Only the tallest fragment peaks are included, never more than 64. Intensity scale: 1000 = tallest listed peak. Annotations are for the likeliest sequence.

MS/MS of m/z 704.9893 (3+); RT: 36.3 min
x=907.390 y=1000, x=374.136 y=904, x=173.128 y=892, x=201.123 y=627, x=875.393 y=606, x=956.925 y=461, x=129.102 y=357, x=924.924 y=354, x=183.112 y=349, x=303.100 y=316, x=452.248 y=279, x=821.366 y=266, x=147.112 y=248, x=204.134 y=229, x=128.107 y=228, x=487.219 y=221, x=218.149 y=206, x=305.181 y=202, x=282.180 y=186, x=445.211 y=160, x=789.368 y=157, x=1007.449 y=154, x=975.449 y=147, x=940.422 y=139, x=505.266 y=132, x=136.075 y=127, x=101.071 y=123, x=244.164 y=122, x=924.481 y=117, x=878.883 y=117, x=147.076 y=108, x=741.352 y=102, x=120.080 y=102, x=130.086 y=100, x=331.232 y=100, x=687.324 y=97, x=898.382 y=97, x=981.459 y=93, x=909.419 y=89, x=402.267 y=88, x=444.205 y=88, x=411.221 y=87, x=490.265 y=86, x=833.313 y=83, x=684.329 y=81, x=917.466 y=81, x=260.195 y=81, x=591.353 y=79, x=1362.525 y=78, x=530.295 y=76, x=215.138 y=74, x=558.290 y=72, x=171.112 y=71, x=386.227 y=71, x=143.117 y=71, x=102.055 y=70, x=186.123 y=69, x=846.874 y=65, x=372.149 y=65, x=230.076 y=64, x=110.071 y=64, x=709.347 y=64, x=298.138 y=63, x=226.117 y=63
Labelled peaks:
- y1+, 147.112
- y2+, 204.134
- y3+, 305.181
- y4+, 452.248
- y9+, 981.459
- y12++, 684.329
- y13++, 741.352
- y14++, 821.366
- y15++, 878.883
- y16++, 907.390
- y17++, 956.925
- y18++, 1007.449
- b2+, 201.123
- y1-H2O+, 129.102
- y1-NH3+, 130.086
- y2-H2O+, 186.123
- y16-H2O++, 898.382
- b2-H2O+, 183.112
- b3-H2O+, 282.180
- a2+, 173.128
- immonium E, 102.055
- immonium F, 120.080
Interpretation: VTVGDC(+57.02)NTERP(+15.99)GMIDFTGK - tentative or VTVGDC(+57.02)NTERPGM(+15.99)IDFTGK - tentative
The doubt is over which residue is modified.

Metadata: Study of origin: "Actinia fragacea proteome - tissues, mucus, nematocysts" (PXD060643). Source organism: Actinia fragacea. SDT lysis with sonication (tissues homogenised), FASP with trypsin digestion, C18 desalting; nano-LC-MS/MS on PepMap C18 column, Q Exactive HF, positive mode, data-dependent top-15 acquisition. Recorded for this sample: extract: SDT buffer protein extract, trypsin digest. Protein cleavage by trypsin. The measurements used Q Exactive HF as the mass spectrometer and HCD for fragmentation.